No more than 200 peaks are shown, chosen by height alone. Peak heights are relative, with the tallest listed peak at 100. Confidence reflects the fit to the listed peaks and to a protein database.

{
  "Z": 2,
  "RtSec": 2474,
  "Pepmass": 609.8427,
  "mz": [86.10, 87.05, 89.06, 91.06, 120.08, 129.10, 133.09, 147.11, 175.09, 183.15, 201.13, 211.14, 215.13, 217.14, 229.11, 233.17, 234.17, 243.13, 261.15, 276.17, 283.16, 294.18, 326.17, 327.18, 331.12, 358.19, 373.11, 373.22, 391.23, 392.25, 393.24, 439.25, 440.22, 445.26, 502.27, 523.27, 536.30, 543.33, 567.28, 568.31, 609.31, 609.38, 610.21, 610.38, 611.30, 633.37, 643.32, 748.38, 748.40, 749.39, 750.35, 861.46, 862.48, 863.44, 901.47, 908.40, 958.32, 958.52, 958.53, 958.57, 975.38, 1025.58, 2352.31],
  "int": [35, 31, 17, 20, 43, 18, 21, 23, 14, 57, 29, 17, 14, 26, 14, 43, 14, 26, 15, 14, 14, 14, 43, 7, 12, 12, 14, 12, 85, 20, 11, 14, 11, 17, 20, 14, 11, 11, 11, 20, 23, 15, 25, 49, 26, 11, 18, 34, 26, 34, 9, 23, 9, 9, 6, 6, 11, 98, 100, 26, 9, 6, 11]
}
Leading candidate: FLPIDIEPFK
Certainty: low, 50%
Alternative assignments: FLPIDLEPFK (low, 50%)
Mass alone cannot separate the I and L versions.
Neutral mass: 1217.671 Da
Assigned peaks for the first candidate: 86.10 = imm. L/I; 120.08 = imm. F; 129.10 = y1-H2O; 147.11 = y1; 233.17 = a2; 234.17 = a2 isotope; 276.17 = y2-H2O; 294.18 = y2; 326.17 = int(PID); 373.22 = y3-H2O; 391.23 = y3; 439.25 = int(LPID); 502.27 = y4-H2O; 536.30 = y9^2; 568.31 = b5-H2O; 633.37 = y5; 748.38 = y6; 861.46 = y7; 958.52 = y8

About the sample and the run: Organism(s): Schistosoma haematobium. First in-depth proteomic characterisation of Schistosoma haematobium extracts that interact with the host: adult excretory/secretory products, adult tegument, egg excretory/secretory products and soluble egg antigens. Adult ES, tegument and egg ES were fractionated by OFFGEL electrophoresis into 24 fractions per replicate, while soluble egg antigen samples were digested in solution; numbers of replicates differ between extracts. Digested with trypsin. Data were collected on TripleTOF 5600.